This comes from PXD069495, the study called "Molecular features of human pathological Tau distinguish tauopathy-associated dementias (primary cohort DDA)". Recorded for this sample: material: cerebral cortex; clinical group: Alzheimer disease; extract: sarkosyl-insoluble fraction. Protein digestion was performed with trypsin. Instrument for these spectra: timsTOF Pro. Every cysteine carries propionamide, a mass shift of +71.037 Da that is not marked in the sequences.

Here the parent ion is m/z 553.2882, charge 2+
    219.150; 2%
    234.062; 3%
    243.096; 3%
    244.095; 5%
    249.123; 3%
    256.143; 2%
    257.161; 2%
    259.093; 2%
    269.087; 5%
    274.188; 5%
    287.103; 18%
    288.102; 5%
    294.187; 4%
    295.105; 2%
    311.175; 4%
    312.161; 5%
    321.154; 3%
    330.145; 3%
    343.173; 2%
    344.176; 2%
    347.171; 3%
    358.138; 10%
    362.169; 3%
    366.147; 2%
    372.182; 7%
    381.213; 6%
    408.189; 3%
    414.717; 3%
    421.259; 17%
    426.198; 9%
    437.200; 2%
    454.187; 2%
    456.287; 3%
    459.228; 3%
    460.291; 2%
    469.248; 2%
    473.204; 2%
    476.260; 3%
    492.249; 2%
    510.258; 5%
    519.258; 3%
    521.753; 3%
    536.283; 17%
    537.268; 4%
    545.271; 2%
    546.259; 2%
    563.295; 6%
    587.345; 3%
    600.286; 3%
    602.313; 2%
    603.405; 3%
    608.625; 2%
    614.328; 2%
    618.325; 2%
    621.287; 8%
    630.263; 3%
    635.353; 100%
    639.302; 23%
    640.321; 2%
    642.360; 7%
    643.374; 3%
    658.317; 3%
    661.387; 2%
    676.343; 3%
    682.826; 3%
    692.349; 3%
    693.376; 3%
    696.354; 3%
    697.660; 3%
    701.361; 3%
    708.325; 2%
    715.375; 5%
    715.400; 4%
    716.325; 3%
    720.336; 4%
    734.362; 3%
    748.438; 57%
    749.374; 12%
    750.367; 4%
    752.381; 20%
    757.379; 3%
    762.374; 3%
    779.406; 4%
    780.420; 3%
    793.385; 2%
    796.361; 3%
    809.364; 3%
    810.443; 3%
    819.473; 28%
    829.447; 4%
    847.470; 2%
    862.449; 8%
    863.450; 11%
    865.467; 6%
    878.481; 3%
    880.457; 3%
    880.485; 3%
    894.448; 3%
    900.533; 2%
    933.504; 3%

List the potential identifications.
DGNAIVDFVR
Conf.: secure
Could also be: -

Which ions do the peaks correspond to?
257.161 [y2-NH3]; 269.087 [b3-H2O]; 274.188 [y2]; 287.103 [b3]; 358.138 [b4]; 421.259 [y3]; 454.187 [b5-NH3]; 519.258 [y4-NH3]; 536.283 [y4]; 618.325 [y5-NH3]; 635.353 [y5]; 748.438 [y6]; 819.473 [y7]; 933.504 [y8]

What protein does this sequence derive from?
Brefeldin A-inhibited guanine nucleotide-exchange protein 1 (ARFGEF1, Q9Y6D6), residues 1136 to 1145 (shared; other genes: 1).

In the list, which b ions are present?
b3 and b4.